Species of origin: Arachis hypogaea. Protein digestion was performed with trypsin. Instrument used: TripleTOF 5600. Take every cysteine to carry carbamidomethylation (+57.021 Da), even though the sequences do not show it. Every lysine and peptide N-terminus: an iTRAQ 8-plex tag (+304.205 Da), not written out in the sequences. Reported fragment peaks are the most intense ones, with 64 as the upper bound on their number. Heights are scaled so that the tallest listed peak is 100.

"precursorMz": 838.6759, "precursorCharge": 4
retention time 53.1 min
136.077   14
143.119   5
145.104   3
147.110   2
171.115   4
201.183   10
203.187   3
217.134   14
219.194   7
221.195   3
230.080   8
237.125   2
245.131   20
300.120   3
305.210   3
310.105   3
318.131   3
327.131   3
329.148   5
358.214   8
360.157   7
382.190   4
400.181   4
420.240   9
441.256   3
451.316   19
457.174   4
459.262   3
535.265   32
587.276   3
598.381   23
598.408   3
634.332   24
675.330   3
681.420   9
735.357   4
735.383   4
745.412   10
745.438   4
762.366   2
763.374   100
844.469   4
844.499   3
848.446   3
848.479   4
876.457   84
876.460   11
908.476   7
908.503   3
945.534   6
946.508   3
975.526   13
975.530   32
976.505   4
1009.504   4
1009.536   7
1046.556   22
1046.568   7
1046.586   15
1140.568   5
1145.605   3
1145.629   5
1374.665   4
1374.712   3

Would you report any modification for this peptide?
Yes. To be listed: oxidation on M21.

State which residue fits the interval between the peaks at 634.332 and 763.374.
Difference 129.042, in line with glutamate (E) (residue mass 129.043).

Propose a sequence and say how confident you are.
DDVELVAVNDPFITTDYMTYM(ox)FK
Estimated confidence: near certain, 99%

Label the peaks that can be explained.
b4+ 763.374, b6+ 975.530, b2+ 535.265, b3+ 634.332, y2+ 598.381, y1+ 451.316, immonium Y 136.077, b5+ 876.460, y3+ 745.412, y3-CH4SO+ 681.420, b1+ 420.240, b7+ 1046.568, y5+ 1009.536, int. DPF 360.157, y4+ 908.476, y5-CH4SO+ 945.534, y6+ 1140.568, b8+ 1145.629, int. AVND 400.181, a4+ 735.383, whole tag 305.210, int. PFITTD 675.330, b10+ 1374.712, int. NDP 327.131, int. PFIT 459.262

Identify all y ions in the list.
y1, y2, y3, y4, y5 and y6.

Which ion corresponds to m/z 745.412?
At m/z 745.412 the ion is y3+, which denotes the last 3 residues (MFK), charge 1+.

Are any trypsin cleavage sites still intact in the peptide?
None.

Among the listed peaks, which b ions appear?
b1, b2, b3, b4, b5, b6, b7, b8 and b10.